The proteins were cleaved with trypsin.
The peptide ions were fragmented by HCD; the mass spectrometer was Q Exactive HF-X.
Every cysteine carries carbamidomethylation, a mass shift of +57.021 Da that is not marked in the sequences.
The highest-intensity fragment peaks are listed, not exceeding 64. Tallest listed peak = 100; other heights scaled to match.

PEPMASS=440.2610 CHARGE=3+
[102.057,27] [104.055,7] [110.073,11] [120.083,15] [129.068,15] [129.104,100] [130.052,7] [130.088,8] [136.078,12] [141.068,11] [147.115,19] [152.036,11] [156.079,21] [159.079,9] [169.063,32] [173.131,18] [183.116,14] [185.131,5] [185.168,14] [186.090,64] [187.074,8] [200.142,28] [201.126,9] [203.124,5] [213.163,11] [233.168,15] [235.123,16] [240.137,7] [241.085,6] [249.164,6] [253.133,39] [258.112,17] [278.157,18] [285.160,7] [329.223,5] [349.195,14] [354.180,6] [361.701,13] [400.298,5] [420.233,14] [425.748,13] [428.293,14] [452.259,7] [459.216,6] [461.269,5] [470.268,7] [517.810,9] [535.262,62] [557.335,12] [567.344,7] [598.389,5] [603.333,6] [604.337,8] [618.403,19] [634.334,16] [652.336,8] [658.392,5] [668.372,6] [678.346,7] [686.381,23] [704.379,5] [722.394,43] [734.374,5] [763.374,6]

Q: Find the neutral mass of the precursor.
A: Neutral mass = 3 × (m/z − 1.00728) = 1317.761 Da.

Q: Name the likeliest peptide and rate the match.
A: GQVLAKPGTITPH [0.99]

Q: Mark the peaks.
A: imm H = 110.073, y1 = 156.079, b2-17 = 169.063, b2 = 186.090, y2-18 = 235.123, y2 = 253.133, b3 = 285.160, y3 = 354.180, y7(2+) = 361.701, y8(2+) = 425.748, b5-17 = 452.259, y9(2+) = 461.269, PGTIT internal = 470.268, y10(2+) = 517.810, y11(2+) = 567.344, y7-18 = 704.379, y7 = 722.394

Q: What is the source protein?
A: Elongation factor Tu (tuf, A0A1D2KGU1, Brochothrix thermosphacta), residues 290 to 302; number of other genes with the same peptide: 1.

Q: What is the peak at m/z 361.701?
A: m/z 361.701 corresponds to y7(2+), i.e. the last 7 residues (PGTITPH), charge 2+.

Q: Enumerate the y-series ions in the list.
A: y1, y2, y3, y7, y8, y9, y10 and y11.

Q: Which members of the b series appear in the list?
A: b2 and b3.